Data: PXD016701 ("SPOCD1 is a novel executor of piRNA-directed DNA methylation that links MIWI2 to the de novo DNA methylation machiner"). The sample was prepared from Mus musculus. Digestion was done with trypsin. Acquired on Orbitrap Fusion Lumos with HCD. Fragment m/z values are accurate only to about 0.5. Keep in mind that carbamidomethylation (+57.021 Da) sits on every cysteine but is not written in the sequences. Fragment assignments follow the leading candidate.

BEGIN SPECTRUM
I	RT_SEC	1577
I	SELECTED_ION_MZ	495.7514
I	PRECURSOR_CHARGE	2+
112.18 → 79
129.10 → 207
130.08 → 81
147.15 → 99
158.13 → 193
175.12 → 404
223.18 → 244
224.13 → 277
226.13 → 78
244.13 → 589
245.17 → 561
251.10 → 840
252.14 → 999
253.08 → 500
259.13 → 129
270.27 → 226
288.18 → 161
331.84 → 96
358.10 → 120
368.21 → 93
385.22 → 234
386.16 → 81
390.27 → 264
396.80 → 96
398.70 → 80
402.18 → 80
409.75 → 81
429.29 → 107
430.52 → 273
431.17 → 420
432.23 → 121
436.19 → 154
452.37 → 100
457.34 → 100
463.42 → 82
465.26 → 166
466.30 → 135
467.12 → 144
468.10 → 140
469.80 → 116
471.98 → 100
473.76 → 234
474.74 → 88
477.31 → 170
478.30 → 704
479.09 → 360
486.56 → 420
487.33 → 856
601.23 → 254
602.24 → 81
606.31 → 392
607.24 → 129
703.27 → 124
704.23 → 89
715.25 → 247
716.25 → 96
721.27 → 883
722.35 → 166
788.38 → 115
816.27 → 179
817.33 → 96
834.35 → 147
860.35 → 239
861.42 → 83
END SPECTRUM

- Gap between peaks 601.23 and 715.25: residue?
  gap=114.02; residue=asparagine (N); residue mass=114.04

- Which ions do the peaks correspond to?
  y1 +R 175.12 | y3 +NT 390.27 | y5 +SE 606.31 | y6 +D 721.27 | b2 +LR 270.27 | b3 +D 385.22 | b5 +SE 601.23 | b6 +N 715.25 | y1-NH3 158.13 | y2-NH3 259.13 | y6-H2O 703.27 | y7-NH3 860.35 | b2-H2O 252.14 | b3-NH3 368.21 | parent-H2O^2+ 486.56 | b3 isotope 386.16 | b5 isotope 602.24 | y5 isotope 607.24 | b6 isotope 716.25 | y6 isotope 722.35 | y7-NH3 isotope 861.42

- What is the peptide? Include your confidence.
  1. LRDSENTR - 0.99

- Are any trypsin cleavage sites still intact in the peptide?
  The chain stayed uncut after R2, which makes 1.

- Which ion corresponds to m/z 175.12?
  The ion y1 gives the peak at m/z 175.12; it corresponds to the last residue (R), charge 1+.

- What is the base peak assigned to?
  m/z 252.14, ion b2-H2O, the first 2 residues (LR), charge 1+ after loss of water.